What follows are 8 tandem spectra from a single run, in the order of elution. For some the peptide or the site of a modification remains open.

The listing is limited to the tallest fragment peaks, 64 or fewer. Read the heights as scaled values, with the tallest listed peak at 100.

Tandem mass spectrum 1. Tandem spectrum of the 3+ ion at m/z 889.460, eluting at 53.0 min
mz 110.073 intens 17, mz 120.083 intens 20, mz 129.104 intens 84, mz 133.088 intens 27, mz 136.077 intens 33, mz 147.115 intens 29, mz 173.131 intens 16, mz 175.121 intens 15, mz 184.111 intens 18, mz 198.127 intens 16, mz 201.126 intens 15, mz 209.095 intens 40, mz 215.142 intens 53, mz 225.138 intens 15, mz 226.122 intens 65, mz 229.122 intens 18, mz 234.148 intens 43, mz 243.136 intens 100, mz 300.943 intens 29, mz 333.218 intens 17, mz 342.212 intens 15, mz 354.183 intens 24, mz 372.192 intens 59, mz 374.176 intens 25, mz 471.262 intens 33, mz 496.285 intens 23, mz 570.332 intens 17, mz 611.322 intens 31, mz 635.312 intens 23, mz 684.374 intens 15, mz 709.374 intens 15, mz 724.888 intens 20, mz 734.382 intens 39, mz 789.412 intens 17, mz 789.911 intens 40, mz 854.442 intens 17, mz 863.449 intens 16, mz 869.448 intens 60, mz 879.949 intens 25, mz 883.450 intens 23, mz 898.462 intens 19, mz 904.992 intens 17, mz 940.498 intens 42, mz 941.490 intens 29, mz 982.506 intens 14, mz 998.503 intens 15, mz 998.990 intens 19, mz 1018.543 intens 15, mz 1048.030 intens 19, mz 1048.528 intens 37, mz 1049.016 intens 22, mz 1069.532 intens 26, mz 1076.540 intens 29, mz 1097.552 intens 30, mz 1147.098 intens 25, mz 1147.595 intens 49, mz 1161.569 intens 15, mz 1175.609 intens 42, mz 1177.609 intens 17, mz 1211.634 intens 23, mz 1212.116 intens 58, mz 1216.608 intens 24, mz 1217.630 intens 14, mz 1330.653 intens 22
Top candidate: NKEVVVNATHELNFEAPFEYVSK selected as M+2
ID confidence: 99%
Share of listed intensity explained: 66%
Bonds covered: 14 of 22
Fragment matches: 110.073 = immonium H | 120.083 = immonium F | 129.104 = y1-H2O | 136.077 = immonium Y | 147.115 = y1 | 201.126 = internal EV-CO | 215.142 = internal EL-CO | 225.138 = b2-H2O | 226.122 = b2-NH3 | 229.122 = internal EV | 234.148 = y2 | 243.136 = internal EL | 333.218 = y3 | 354.183 = b3-H2O | 372.192 = b3 | 374.176 = internal PFE | 471.262 = b4 | 496.285 = y4 | 570.332 = b5 | 611.322 = b11++ | 724.888 = b13++ | 789.412 = b14-H2O++ | 789.911 = b14-NH3++ | 854.442 = b15-NH3++ | 869.448 = y7 | 898.462 = b16++ | 940.498 = y8 | 998.503 = y17++ | 1048.030 = y18++ | 1048.528 = y18++ isotope | 1069.532 = y9 | 1076.540 = b19-NH3++ | 1097.552 = y19++ | 1147.098 = y20++ | 1147.595 = y20++ isotope | 1216.608 = y10 | 1330.653 = y11

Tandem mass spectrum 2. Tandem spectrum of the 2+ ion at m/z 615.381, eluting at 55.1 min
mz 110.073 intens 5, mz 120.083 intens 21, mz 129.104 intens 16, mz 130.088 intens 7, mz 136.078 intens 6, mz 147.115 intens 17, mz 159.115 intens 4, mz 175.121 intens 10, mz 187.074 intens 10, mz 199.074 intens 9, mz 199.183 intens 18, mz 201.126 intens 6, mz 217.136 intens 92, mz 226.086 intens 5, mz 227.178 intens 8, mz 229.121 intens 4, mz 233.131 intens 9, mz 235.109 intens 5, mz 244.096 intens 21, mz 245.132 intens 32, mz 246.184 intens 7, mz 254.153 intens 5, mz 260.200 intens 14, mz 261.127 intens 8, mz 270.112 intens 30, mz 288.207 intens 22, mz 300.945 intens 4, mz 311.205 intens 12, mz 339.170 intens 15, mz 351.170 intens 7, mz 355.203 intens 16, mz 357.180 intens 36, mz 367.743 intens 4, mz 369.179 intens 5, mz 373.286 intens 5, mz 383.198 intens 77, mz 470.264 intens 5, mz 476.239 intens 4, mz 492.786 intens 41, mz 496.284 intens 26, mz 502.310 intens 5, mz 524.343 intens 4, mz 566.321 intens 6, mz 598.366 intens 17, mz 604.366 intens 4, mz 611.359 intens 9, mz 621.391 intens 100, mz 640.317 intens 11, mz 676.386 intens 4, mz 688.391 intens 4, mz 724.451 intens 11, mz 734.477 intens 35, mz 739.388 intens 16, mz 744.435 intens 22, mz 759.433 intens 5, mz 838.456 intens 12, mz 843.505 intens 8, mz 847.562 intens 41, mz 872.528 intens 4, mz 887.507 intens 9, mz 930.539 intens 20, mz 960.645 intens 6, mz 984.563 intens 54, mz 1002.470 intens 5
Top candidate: TN(-nh3)AILLPHVIR
ID confidence: 70%
Fragment matches: 110.073 = immonium H | 175.121 = y1 | 199.074 = b2 | 270.112 = b3 | 288.207 = y2 | 355.203 = a4 | 367.743 = y6++ | 383.198 = b4 | 496.284 = b5 | 604.366 = y5-NH3 | 621.391 = y5 | 734.477 = y6 | 847.562 = y7 | 960.645 = y8

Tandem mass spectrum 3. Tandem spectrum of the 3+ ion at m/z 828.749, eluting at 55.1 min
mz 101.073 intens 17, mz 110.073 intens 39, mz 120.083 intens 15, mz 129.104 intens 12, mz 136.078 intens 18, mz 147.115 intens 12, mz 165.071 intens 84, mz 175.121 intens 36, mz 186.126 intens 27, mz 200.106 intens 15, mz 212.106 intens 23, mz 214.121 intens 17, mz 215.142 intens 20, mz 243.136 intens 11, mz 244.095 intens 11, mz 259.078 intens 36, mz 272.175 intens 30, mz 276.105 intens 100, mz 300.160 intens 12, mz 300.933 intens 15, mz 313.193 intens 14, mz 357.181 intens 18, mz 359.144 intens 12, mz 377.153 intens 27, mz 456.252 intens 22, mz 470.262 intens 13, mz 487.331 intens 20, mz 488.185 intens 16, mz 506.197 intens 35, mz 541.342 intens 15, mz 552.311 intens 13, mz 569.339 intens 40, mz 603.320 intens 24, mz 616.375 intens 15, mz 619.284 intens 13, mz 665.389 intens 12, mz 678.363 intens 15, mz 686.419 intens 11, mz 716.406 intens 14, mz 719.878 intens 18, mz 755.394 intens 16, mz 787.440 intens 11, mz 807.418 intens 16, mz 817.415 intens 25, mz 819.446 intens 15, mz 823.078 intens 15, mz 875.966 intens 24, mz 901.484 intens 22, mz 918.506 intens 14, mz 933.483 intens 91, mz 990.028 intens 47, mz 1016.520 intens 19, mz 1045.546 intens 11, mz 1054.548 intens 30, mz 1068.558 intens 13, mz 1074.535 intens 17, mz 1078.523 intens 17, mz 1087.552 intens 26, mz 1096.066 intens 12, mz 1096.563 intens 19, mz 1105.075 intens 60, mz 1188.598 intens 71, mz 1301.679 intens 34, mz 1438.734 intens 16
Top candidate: M(ox)QTEIN(deam)GAIAHLTADNALAEIDR
ID confidence: 98%
Share of listed intensity explained: 66%
Bonds covered: 16 of 22
Fragment matches: 101.073 = immonium Q | 110.073 = immonium H | 175.121 = y1 | 212.106 = b2-CH4SO | 215.142 = internal LT | 243.136 = internal EI | 244.095 = internal N(deam)GA | 259.078 = b2-NH3 | 276.105 = b2 | 313.193 = internal GAIA | 357.181 = internal IN(deam)GA | 359.144 = b3-H2O | 377.153 = b3 | 488.185 = b4-H2O | 506.197 = b4 | 603.320 = y5 | 619.284 = b5 | 716.406 = y6 | 719.878 = y13++ | 755.394 = y14++ | 787.440 = y7 | 807.418 = parent-CH4SO+++ | 823.078 = parent-NH3+++ | 875.966 = y17++ | 901.484 = y8 | 933.483 = y18++ | 990.028 = y19++ | 1016.520 = y9 | 1045.546 = y20-H2O++ | 1054.548 = y20++ | 1087.552 = y10 | 1096.066 = y21-H2O++ | 1096.563 = y21-NH3++ | 1105.075 = y21++ | 1188.598 = y11 | 1301.679 = y12 | 1438.734 = y13

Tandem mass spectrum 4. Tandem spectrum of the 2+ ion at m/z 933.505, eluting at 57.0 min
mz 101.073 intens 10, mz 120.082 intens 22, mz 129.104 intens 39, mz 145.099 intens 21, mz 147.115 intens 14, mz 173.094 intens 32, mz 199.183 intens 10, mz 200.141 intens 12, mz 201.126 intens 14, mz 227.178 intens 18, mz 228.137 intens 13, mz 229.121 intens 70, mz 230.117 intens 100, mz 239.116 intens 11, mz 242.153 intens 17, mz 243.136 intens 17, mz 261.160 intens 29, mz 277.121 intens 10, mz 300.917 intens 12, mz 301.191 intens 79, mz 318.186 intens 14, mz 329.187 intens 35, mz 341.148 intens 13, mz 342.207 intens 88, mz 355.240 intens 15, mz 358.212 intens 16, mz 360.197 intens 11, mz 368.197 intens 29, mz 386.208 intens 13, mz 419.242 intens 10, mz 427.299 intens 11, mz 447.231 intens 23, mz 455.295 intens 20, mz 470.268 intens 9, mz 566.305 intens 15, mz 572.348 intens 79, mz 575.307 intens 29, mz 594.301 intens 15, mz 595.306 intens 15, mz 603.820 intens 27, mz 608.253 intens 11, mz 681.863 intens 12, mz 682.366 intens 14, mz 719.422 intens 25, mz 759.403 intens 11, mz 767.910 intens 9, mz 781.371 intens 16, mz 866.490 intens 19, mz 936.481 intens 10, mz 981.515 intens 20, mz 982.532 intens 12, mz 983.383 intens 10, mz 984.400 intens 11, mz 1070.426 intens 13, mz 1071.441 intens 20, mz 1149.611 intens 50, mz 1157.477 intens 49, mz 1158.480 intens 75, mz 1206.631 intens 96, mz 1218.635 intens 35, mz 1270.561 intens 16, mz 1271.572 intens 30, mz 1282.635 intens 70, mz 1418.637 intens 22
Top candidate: VELLQPYQINM(ox)EMIK selected as M+1
ID confidence: 30%
Other possibilities: VELLQPYQINMEM(ox)IK selected as M+1 30%
The fragments leave the site open.
Fragment matches for the leading candidate: 101.073 = immonium Q | 129.104 = y1-H2O | 147.115 = y1 | 201.126 = a2 | 229.121 = b2 | 342.207 = b3 | 427.299 = a4 | 455.295 = b4 | 781.371 = y6 | 1218.635 = y10-CH4SO | 1282.635 = y10

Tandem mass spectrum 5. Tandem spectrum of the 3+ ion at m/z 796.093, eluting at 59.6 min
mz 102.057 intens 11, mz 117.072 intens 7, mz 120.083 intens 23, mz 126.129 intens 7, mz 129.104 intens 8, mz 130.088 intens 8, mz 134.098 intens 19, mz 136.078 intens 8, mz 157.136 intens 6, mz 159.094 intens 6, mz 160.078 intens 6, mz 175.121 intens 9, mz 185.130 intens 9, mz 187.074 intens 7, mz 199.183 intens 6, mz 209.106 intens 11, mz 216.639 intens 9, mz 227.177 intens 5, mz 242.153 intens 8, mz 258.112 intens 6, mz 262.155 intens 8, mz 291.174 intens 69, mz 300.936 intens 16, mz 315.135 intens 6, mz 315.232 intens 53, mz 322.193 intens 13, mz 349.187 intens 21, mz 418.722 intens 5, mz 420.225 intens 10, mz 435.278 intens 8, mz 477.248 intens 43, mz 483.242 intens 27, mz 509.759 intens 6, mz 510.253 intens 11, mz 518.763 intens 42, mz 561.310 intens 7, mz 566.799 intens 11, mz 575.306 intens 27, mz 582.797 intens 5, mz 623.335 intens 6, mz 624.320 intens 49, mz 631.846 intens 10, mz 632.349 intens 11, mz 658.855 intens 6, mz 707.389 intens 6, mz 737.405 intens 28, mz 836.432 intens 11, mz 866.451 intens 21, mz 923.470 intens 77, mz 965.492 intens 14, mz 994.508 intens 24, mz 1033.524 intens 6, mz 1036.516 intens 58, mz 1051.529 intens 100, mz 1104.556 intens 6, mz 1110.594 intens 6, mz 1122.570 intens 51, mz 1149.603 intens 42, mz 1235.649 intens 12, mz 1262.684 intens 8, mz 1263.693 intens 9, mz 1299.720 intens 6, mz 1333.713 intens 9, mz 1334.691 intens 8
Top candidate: AHILSANEEALLAGAGEIFGASSR selected as M+2
ID confidence: 99%
Share of listed intensity explained: 78%
Bonds covered: 20 of 23
Fragment matches: 102.057 = immonium E | 120.083 = immonium F | 157.136 = internal AL-CO | 175.121 = y1 | 185.130 = internal AL | 187.074 = internal GE | 199.183 = internal IL-CO | 209.106 = b2 | 227.177 = internal IL | 242.153 = internal LAG | 258.112 = internal AGE | 262.155 = y2 | 315.135 = internal ANE | 322.193 = b3 | 349.187 = y3 | 418.722 = b8++ | 420.225 = y4 | 435.278 = b4 | 477.248 = y5 | 483.242 = b9++ | 509.759 = b10-H2O++ | 510.253 = b10-NH3++ | 518.763 = b10++ | 566.799 = b11-NH3++ | 575.306 = b11++ | 623.335 = b12-NH3++ | 624.320 = y6 | 631.846 = b12++ | 632.349 = b12++ isotope | 658.855 = b13-NH3++ | 707.389 = b7 | 737.405 = y7 | 836.432 = b8 | 866.451 = y8 | 923.470 = y9 | 965.492 = b9 | 994.508 = y10 | 1033.524 = y11-H2O | 1036.516 = b10 | 1051.529 = y11 | 1104.556 = y12-H2O | 1122.570 = y12 | 1149.603 = b11 | 1235.649 = y13 | 1262.684 = b12 | 1263.693 = b12 isotope

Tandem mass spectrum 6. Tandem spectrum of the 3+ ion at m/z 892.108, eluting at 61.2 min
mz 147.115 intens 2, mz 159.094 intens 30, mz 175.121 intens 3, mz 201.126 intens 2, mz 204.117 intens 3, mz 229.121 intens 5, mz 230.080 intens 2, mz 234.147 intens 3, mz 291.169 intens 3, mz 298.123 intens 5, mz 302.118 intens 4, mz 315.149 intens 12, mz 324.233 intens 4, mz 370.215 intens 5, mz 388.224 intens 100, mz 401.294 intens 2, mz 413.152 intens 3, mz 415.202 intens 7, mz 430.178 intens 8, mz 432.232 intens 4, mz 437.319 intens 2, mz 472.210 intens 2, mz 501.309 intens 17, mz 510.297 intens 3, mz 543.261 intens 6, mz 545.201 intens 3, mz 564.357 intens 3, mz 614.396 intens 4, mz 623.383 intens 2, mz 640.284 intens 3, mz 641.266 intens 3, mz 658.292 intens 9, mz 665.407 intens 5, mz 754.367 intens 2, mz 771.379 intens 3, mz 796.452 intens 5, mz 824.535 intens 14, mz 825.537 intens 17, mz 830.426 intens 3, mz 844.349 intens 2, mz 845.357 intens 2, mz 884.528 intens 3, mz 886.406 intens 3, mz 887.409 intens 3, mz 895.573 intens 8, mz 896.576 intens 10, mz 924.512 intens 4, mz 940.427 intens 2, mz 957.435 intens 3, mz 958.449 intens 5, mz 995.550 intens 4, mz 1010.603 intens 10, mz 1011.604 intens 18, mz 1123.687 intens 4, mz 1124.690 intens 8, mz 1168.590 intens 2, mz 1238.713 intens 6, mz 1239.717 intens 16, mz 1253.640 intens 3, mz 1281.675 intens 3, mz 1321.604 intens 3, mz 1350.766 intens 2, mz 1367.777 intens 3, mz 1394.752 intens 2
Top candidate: EGFFHLVSMSGEVEEAQMTYIIR selected as M+1
ID confidence: 90%
Share of listed intensity explained: 8%
Bonds covered: 10 of 22
Fragment matches: 175.121 = y1 | 401.294 = y3 | 564.357 = y4 | 665.407 = y5 | 796.452 = y6 | 830.426 = b7 | 924.512 = y7 | 995.550 = y8 | 1253.640 = y10 | 1321.604 = b12

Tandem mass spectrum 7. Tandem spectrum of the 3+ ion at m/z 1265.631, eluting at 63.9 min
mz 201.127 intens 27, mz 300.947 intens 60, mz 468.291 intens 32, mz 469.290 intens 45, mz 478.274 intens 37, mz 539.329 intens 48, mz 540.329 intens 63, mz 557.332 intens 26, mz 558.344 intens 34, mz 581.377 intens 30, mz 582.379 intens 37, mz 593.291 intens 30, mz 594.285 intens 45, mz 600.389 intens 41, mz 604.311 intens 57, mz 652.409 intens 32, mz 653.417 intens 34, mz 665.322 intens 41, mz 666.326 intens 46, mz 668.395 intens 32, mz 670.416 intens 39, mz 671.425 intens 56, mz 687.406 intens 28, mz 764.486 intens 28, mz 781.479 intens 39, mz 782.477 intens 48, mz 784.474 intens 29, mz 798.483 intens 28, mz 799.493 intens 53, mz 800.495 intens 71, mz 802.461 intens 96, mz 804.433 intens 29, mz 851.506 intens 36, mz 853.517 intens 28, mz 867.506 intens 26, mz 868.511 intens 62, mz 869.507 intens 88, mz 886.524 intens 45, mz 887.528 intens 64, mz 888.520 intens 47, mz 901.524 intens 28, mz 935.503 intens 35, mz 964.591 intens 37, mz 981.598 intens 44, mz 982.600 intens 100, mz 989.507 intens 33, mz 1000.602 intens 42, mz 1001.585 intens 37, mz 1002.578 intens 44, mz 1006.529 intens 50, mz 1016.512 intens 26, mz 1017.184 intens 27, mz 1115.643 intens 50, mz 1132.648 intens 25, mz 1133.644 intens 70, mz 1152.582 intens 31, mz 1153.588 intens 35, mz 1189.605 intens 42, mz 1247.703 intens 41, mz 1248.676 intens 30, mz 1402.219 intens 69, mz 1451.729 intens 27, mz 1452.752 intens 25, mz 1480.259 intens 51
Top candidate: SIMGVM(ox)SLGVGQGADVVITAEGADEAEAIAGIEETMKK selected as M+1
ID confidence: 50%
Other possibilities: SIM(ox)GVMSLGVGQGADVVITAEGADEAEAIAGIEETMKK selected as M+1 10%
The fragments leave the site open.
Fragment matches for the leading candidate: 201.127 = b2 | 935.503 = y8 | 989.507 = y9-NH3 | 1402.219 = y28++ | 1480.259 = y30++

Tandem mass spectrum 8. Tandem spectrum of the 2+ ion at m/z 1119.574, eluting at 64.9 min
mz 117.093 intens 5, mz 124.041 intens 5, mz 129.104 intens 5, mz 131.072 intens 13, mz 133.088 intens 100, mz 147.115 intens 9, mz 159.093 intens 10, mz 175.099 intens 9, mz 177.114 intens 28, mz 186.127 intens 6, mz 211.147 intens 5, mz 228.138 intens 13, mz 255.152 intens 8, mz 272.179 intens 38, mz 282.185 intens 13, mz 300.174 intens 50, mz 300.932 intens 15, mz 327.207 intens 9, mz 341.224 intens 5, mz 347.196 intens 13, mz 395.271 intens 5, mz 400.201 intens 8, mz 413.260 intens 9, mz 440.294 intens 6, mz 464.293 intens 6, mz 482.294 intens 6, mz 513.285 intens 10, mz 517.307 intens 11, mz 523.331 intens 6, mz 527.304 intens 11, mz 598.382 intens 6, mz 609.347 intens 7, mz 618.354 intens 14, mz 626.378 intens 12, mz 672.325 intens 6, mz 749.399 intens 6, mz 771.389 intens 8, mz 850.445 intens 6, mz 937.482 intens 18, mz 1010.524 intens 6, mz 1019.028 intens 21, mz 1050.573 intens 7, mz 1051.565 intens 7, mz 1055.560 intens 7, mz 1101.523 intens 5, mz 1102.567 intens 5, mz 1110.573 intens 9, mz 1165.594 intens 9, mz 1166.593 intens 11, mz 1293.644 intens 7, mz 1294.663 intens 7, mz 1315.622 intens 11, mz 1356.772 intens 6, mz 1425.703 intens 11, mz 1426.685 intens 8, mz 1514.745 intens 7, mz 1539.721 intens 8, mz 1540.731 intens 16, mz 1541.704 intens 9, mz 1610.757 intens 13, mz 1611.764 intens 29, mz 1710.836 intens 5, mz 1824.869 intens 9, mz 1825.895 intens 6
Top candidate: WLINVADMQDISTMTGLAEK selected as M+2
ID confidence: 99%
Share of listed intensity explained: 46%
Bonds covered: 15 of 19
Fragment matches: 129.104 = y1-H2O | 147.115 = y1 | 159.093 = immonium W | 272.179 = a2 | 300.174 = b2 | 327.207 = internal INV | 341.224 = internal LIN | 347.196 = y3 | 413.260 = b3 | 440.294 = internal LINV | 517.307 = y5 | 527.304 = b4 | 598.382 = a5 | 609.347 = b5-NH3 | 618.354 = y6 | 626.378 = b5 | 749.399 = y7 | 850.445 = y8 | 937.482 = y9 | 1050.573 = y10 | 1165.594 = y11 | 1166.593 = y11 isotope | 1293.644 = y12 | 1539.721 = y14 | 1540.731 = y14 isotope | 1610.757 = y15 | 1611.764 = y15 isotope

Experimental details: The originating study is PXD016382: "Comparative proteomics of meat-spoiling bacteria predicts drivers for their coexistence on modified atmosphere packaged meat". Recorded for this sample: material: bacterial cells; medium: meat simulation medium; time: exponential growth phase. The digestion used trypsin. The instrument was Q Exactive HF-X, and the fragmentation method was HCD.